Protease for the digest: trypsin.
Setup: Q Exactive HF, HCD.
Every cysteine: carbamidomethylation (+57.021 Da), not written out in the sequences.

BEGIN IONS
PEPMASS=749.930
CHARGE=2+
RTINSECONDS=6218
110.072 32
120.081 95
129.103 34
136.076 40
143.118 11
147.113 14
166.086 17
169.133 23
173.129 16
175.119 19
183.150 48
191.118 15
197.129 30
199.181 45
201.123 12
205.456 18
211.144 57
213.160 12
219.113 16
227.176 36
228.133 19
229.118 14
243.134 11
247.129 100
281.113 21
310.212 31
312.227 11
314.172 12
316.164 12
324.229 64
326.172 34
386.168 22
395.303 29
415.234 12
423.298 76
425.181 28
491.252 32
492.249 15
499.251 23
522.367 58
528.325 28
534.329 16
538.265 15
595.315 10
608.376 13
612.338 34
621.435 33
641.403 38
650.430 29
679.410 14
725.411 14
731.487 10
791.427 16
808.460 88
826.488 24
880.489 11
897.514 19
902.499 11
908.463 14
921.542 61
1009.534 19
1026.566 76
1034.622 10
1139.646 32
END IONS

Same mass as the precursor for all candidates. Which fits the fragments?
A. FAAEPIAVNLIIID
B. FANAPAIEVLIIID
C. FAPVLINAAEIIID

The peptide is FAPVLINAAEIIID (C). b and y ions matched in the spectrum: 4 for A, 4 for B and 10 for C.

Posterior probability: 99%
Fragment assignments:
m/z 120.08: imm(F)
m/z 191.12: a2
m/z 219.11: b2
m/z 229.12: y2-H2O
m/z 247.13: y2
m/z 310.21: int. PVL
m/z 314.17: int. AEI
m/z 316.16: b3
m/z 386.17: int. NAAE
m/z 415.23: b4
m/z 423.30: int. PVLI
m/z 528.33: b5
m/z 608.38: int. PVLINA
m/z 641.40: b6
m/z 808.46: b8-H2O
m/z 826.49: b8
m/z 880.49: b9-NH3
m/z 897.51: b9
m/z 1009.53: b10-NH3
m/z 1026.57: b10
m/z 1139.65: b11